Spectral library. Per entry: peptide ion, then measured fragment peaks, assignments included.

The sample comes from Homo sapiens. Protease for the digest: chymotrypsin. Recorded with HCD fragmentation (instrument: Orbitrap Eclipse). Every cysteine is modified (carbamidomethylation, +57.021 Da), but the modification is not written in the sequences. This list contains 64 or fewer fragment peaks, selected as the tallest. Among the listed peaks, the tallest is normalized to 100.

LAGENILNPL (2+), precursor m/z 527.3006
120.080, Intensität 24
129.102, Intensität 11
136.075, Intensität 5
157.133, Intensität 8 = a2
166.086, Intensität 14
183.149, Intensität 3
185.128, Intensität 7 = b2
187.071, Intensität 4
188.070, Intensität 8
191.118, Intensität 14
199.108, Intensität 3
200.139, Intensität 5
201.123, Intensität 3
205.097, Intensität 4
215.139, Intensität 7
219.113, Intensität 11
226.119, Intensität 4
228.134, Intensität 7
229.155, Intensität 100 = y2
242.192, Intensität 8
243.134, Intensität 6
244.130, Intensität 4
267.134, Intensität 4
301.115, Intensität 6 = int GEN
306.713, Intensität 4
309.145, Intensität 6
313.155, Intensität 5
326.171, Intensität 3 = y3-NH3
328.151, Intensität 5
341.220, Intensität 5 = int NIL
343.199, Intensität 6 = y3
398.288, Intensität 3
399.189, Intensität 5
414.200, Intensität 5 = int GENI
440.217, Intensität 4
457.242, Intensität 3 = a5
468.212, Intensität 7 = b5-NH3
480.247, Intensität 3
485.238, Intensität 11 = b5
509.316, Intensität 3
520.959, Intensität 4
553.301, Intensität 9
570.327, Intensität 5 = a6
580.313, Intensität 3 = b6-H2O
581.297, Intensität 7 = b6-NH3
593.333, Intensität 5
598.322, Intensität 17 = b6
607.343, Intensität 4
623.354, Intensität 8
640.414, Intensität 3
694.377, Intensität 4 = b7-NH3
695.347, Intensität 4
707.400, Intensität 3
711.405, Intensität 5 = b7
722.375, Intensität 5
752.397, Intensität 8
780.432, Intensität 3
791.401, Intensität 4
808.427, Intensität 6 = b8-NH3
810.439, Intensität 4
825.456, Intensität 10 = b8
835.460, Intensität 3
938.463, Intensität 7
939.465, Intensität 12
Certainty: 0.99

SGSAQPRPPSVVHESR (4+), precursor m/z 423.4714
120.080, Intensität 24
129.102, Intensität 100
131.081, Intensität 9
136.075, Intensität 49
143.081, Intensität 7
145.060, Intensität 12 = b2
156.077, Intensität 9
165.054, Intensität 11
175.118, Intensität 15 = y1
181.567, Intensität 9
182.081, Intensität 10
183.149, Intensität 22
187.144, Intensität 7
195.113, Intensität 6
198.087, Intensität 9
200.103, Intensität 7
211.144, Intensität 7
212.139, Intensität 8
230.149, Intensität 8
251.103, Intensität 22
254.161, Intensität 18
262.151, Intensität 21 = y2
264.630, Intensität 19 = y4++
314.165, Intensität 6 = y5++
366.850, Intensität 9
388.725, Intensität 18
391.195, Intensität 16 = y3
421.233, Intensität 10
450.906, Intensität 6
457.914, Intensität 7
461.903, Intensität 6
473.237, Intensität 11
487.257, Intensität 11 = y13+++
489.224, Intensität 9
492.727, Intensität 6
496.284, Intensität 8
501.243, Intensität 43
504.273, Intensität 13 = y9++
505.260, Intensität 16
510.260, Intensität 6
520.782, Intensität 6
528.253, Intensität 32 = y4
529.780, Intensität 6
535.299, Intensität 9 = int PRPPS
549.769, Intensität 16
569.294, Intensität 8
578.295, Intensität 32
578.786, Intensität 15
586.817, Intensität 12
587.283, Intensität 16
622.339, Intensität 6 = y11-NH3++
627.322, Intensität 16 = y5
628.334, Intensität 12
630.845, Intensität 71 = y11++
642.334, Intensität 10 = b13-NH3++
659.343, Intensität 7
679.394, Intensität 6
686.362, Intensität 11 = y12-NH3++
694.874, Intensität 11 = y12++
730.394, Intensität 10 = y13++
776.442, Intensität 40
846.492, Intensität 7
945.464, Intensität 12
1007.528, Intensität 23 = y9
Certainty: 0.99

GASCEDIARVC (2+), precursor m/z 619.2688
120.081, Intensität 5
129.066, Intensität 7 = b2
129.102, Intensität 29
133.043, Intensität 13 = Imm-C(cam)
136.076, Intensität 36
149.027, Intensität 5
166.053, Intensität 80
166.086, Intensität 6
169.133, Intensität 9
171.076, Intensität 5
173.128, Intensität 15
179.048, Intensität 14 = y1
181.561, Intensität 14
182.082, Intensität 4
185.165, Intensität 8
197.128, Intensität 11
201.124, Intensität 8
213.160, Intensität 13
216.098, Intensität 7 = b3
220.075, Intensität 5
230.081, Intensität 6
248.070, Intensität 13
265.118, Intensität 27
270.145, Intensität 8
278.117, Intensität 10 = y2
288.155, Intensität 4
290.081, Intensität 4
312.092, Intensität 5
329.117, Intensität 90
351.202, Intensität 5
357.188, Intensität 6
360.193, Intensität 6
369.214, Intensität 11
405.109, Intensität 4 = int CED
405.217, Intensität 8
434.219, Intensität 16 = y3
456.257, Intensität 4 = int DIAR
461.242, Intensität 6
482.300, Intensität 8
492.139, Intensität 8 = int SCED
505.255, Intensität 46 = y4
525.239, Intensität 20
538.290, Intensität 5
562.306, Intensität 7
613.651, Intensität 5
641.337, Intensität 11
684.379, Intensität 49
695.349, Intensität 4
712.375, Intensität 73
733.366, Intensität 58 = y6
809.425, Intensität 7
844.402, Intensität 12 = y7-H2O
862.409, Intensität 67 = y7
880.500, Intensität 100
882.486, Intensität 7
908.494, Intensität 69
937.427, Intensität 5
960.424, Intensität 8 = b9
967.490, Intensität 6
1022.441, Intensität 20 = y8
1036.504, Intensität 6
1043.563, Intensität 34
1071.555, Intensität 26
1109.474, Intensität 15 = y9
Certainty: 0.99

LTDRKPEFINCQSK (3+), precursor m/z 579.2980
120.081, Intensität 19 = Imm-F
129.102, Intensität 100 = y1-H2O
131.081, Intensität 12
133.043, Intensität 16 = Imm-C(cam)
136.076, Intensität 26
156.076, Intensität 14
159.076, Intensität 58
165.055, Intensität 13
169.097, Intensität 15
171.113, Intensität 17
173.128, Intensität 14
181.554, Intensität 27
181.574, Intensität 41
182.081, Intensität 15
187.143, Intensität 26 = a2
227.103, Intensität 14
230.115, Intensität 24
234.144, Intensität 27 = y2
253.123, Intensität 14
270.181, Intensität 17
297.155, Intensität 16
344.194, Intensität 14 = y3-H2O
391.198, Intensität 13
410.223, Intensität 14
480.270, Intensität 21
485.734, Intensität 15
499.734, Intensität 24
501.273, Intensität 19
522.235, Intensität 25 = y4
542.781, Intensität 15
550.806, Intensität 23 = b9++
569.757, Intensität 15
570.323, Intensität 16
573.295, Intensität 27 = p-H2O+++
573.612, Intensität 22 = p-NH3+++
577.311, Intensität 69
608.324, Intensität 23
614.364, Intensität 16 = b5
636.279, Intensität 75 = y5
691.348, Intensität 31
692.354, Intensität 53
712.889, Intensität 18
720.396, Intensität 18
725.425, Intensität 14
727.369, Intensität 20
747.080, Intensität 14
749.364, Intensität 39 = y6
753.878, Intensität 15
755.366, Intensität 14
761.376, Intensität 34 = y12++
776.399, Intensität 17
803.388, Intensität 22 = y13-NH3++
804.377, Intensität 17
811.905, Intensität 57 = y13++
840.432, Intensität 16
862.423, Intensität 17
882.418, Intensität 18
896.429, Intensität 34 = y7
926.448, Intensität 18
927.425, Intensität 44
987.516, Intensität 16 = b8
997.458, Intensität 30
998.436, Intensität 26
1271.680, Intensität 15
Certainty: 0.99

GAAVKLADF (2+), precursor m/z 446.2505
120.081, Intensität 19 = Imm-F
129.066, Intensität 18 = b2
129.102, Intensität 21
130.066, Intensität 2
132.081, Intensität 2
143.118, Intensität 41
155.081, Intensität 7
155.118, Intensität 2
159.092, Intensität 15
166.086, Intensität 21 = y1
171.113, Intensität 86
181.560, Intensität 1
183.113, Intensität 1
185.128, Intensität 2
187.087, Intensität 2
188.070, Intensität 41
197.128, Intensität 10
197.164, Intensität 2
200.103, Intensität 14 = b3
205.097, Intensität 86
205.114, Intensität 2
221.092, Intensität 1
228.134, Intensität 2
228.171, Intensität 5
230.129, Intensität 7
235.107, Intensität 2
242.150, Intensität 25
242.184, Intensität 2
246.076, Intensität 2
258.124, Intensität 6
263.103, Intensität 2 = y2-H2O
270.181, Intensität 2
271.177, Intensität 4 = a4
276.134, Intensität 100
281.113, Intensität 9 = y2
299.171, Intensität 4 = b4
299.208, Intensität 3
300.156, Intensität 2
313.224, Intensität 3
341.217, Intensität 3
341.256, Intensität 2
360.028, Intensität 2
369.250, Intensität 2
370.246, Intensität 2
394.281, Intensität 5
399.203, Intensität 2
412.292, Intensität 11
419.241, Intensität 2
428.238, Intensität 15
429.252, Intensität 2
465.234, Intensität 2 = y4
483.328, Intensität 6
522.338, Intensität 2 = b6-H2O
527.319, Intensität 4
540.349, Intensität 4 = b6
593.328, Intensität 21 = y5
598.355, Intensität 8
611.386, Intensität 3 = b7
665.309, Intensität 5
692.396, Intensität 9 = y6
726.411, Intensität 4 = b8
762.325, Intensität 3
763.432, Intensität 7 = y7
779.350, Intensität 6
Certainty: 0.99